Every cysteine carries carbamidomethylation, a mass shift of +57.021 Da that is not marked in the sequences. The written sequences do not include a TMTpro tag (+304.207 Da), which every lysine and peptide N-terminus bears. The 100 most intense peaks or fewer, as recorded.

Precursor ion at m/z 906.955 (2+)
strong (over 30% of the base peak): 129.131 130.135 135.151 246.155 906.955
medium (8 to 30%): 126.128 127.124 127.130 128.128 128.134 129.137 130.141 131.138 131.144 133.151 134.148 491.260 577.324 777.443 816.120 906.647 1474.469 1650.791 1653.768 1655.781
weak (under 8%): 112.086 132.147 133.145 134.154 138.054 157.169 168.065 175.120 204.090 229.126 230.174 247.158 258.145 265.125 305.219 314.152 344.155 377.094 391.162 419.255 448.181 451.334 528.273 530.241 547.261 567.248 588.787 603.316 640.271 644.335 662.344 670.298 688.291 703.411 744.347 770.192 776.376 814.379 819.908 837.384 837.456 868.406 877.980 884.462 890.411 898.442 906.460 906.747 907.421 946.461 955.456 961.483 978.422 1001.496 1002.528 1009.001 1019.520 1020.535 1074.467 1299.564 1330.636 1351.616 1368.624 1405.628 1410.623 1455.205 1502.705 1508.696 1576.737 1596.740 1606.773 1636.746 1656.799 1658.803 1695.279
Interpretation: NGTVTENMSLTDAR (prob. 0.99)
Modified residues: only the fixed ones
Elemental formula: C67[13C]7H126N20[15N]2O28S
Calculated mass: 1811.9008 Da
Matched intensity: 64%
Bond coverage: 6 of 13
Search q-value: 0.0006
Protein: Tight junction protein 2 (TJP2, Q9UDY2)
Observed mass: 1811.895 Da
Termini: one end was not made by the enzyme
Ions assigned: 112.09 -> imm R-NH3, 126.13 -> reporter ion, 127.12 -> reporter ion, 127.13 -> reporter ion, 128.13 -> reporter ion, 128.13 -> reporter ion, 129.13 -> reporter ion, 129.14 -> reporter ion, 130.14 -> reporter ion, 130.14 -> reporter ion, 131.14 -> reporter ion, 131.14 -> reporter ion, 132.15 -> reporter ion, 133.15 -> reporter ion, 133.15 -> reporter ion, 134.15 -> reporter ion, 134.15 -> reporter ion, 135.15 -> reporter ion, 175.12 -> y1, 229.13 -> y2-NH3, 246.16 -> y2, 247.16 -> y2 isotope, 258.15 -> int(GTV), 344.16 -> y3-NH3, 419.26 -> b1, 577.32 -> b3, 644.34 -> y6-H2O, 662.34 -> y6, 777.44 -> b5, 898.44 -> prec-NH3^2+, 906.96 -> prec^2+

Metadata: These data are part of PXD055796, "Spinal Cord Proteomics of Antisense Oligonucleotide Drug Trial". The biological source of the sample is Homo sapiens. Experimental condition: run type: fraction series; material: spinal cord tissue; extract: high-pH reversed-phase peptide fraction; fraction: 54. Protease for the digest: trypsin. Acquisition details: instrument Orbitrap Astral, fragmentation HCD.